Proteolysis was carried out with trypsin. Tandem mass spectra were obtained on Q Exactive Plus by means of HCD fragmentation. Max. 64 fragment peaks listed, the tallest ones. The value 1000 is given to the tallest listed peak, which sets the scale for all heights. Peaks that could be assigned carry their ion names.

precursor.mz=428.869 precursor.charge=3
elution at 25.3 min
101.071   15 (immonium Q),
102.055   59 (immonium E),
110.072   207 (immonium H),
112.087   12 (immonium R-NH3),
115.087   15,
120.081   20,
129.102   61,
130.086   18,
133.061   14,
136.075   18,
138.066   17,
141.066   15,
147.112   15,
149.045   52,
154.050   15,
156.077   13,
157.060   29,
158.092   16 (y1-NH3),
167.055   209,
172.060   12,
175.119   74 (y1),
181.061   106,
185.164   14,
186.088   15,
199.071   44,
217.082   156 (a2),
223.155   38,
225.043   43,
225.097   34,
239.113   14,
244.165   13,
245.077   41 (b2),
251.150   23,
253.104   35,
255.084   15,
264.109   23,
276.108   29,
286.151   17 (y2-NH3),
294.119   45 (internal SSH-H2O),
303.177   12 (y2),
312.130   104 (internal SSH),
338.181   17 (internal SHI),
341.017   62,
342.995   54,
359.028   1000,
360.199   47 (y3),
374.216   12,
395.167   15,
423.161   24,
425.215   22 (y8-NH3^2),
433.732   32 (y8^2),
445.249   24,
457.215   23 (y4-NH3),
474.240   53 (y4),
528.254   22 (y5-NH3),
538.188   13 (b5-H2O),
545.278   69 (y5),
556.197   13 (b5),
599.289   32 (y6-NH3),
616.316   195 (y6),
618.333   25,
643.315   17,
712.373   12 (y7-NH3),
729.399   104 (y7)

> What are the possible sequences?
DESSHIAANGQR
Certainty: 0.99

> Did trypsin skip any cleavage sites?
Count: 0.

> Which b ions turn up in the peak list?
b2 and b5.